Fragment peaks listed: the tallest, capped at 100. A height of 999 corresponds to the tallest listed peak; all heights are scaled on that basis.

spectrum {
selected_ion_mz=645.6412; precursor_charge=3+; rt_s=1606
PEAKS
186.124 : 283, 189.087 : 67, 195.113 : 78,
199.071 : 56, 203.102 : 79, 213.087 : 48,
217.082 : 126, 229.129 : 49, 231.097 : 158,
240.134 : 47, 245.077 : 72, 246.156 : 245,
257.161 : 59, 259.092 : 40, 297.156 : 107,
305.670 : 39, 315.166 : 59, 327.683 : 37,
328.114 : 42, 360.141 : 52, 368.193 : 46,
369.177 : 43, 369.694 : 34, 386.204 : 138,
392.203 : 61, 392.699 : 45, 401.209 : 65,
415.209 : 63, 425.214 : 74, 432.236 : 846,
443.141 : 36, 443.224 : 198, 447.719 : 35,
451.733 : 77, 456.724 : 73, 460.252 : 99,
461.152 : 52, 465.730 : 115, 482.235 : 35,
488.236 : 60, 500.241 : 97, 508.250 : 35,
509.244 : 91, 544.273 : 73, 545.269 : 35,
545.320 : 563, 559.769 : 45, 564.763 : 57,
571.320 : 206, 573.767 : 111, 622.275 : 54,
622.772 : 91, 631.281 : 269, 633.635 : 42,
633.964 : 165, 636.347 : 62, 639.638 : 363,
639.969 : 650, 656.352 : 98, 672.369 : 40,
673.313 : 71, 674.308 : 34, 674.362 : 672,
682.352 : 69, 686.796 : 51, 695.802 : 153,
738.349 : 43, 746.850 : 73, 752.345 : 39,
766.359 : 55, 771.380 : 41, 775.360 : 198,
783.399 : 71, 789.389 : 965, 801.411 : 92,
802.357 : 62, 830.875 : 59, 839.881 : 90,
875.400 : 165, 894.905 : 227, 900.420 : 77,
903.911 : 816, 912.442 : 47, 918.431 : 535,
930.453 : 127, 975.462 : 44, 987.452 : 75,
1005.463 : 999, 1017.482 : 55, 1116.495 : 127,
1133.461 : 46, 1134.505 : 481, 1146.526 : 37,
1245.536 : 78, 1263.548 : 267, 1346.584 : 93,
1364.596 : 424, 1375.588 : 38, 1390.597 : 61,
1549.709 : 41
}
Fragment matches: y_2+ (246.156) | y_3+ (432.236) | y_4+ (545.320) | y_5+ (674.362) | y_6+ (789.389) | y_7+ (918.431) | y_8+ (1005.463) | y_9+ (1134.505) | y_10+ (1263.548) | y_11+ (1364.596) | y_12++ (746.850) | y_13+ (1549.709) | y_13++ (775.360) | y_14++ (839.881) | y_15++ (875.400) | y_16++ (903.911) | b_2+ (186.124) | b_3+ (257.161) | b_4+ (386.204) | b_5+ (443.224) | b_6+ (571.320) | b_7+ (672.369) | b_8+ (801.411) | b_8++ (401.209) | b_9+ (930.453) | b_9++ (465.730) | b_10+ (1017.482) | b_10++ (509.244) | b_11+ (1146.526) | b_11++ (573.767) | b_12++ (631.281) | b_13+ (1390.597) | b_13++ (695.802) | b_14++ (752.345) | y_2-NH3+ (229.129) | y_3-NH3+ (415.209) | y_5-H2O+ (656.352) | y_6-H2O+ (771.380) | y_7-H2O+ (900.420) | y_8-H2O+ (987.452) | y_9-H2O+ (1116.495) | y_10-H2O+ (1245.536) | y_11-H2O+ (1346.584) | y_13-H2O++ (766.359) | y_14-H2O++ (830.875) | y_16-H2O++ (894.905) | b_3-NH3+ (240.134) | b_4-H2O+ (368.193) | b_4-NH3+ (369.177) | b_5-H2O+ (425.214) | b_7-H2O++ (327.683) | b_8-H2O+ (783.399) | b_8-H2O++ (392.203) | b_8-NH3++ (392.699) | b_9-H2O+ (912.442) | b_9-H2O++ (456.724) | b_10-H2O++ (500.241) | b_11-H2O++ (564.763) | b_12-H2O++ (622.275) | b_12-NH3++ (622.772) | b_13-H2O++ (686.796) | parent-H2O+++ (639.638) | parent-NH3+++ (639.969) | internal ES-CO (189.087) | internal ES-H2O (199.071) | internal TE-CO (203.102) | internal TE-H2O (213.087) | internal ES (217.082) | internal TE (231.097) | internal ED (245.077) | internal EE (259.092) | internal EGK-H2O (297.156) | internal EGK (315.166) | internal TEE (360.141) | internal ESED (461.152) | internal KTEE (488.236)
What it could be:
- KGAEGKTEESEDEIWAR (confident)
PTMs: none
Molecular formula: C81H127N23O32
Monoisotopic mass: 1933.9017 Da
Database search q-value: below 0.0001
Protein match: Putative lipid-binding protein (CTHT_0056130, G0SC68)
Organism: Chaetomium thermophilum
Neutral mass: 1933.902 Da
Order not shown by the fragments: A16-R17

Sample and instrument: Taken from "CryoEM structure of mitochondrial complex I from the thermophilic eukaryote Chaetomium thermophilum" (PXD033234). Source organism: Thermochaetoides thermophila. Experimental condition: material: purified mitochondrial complex I. The peptides result from digestion with trypsin. Setup: Orbitrap Fusion Lumos, HCD.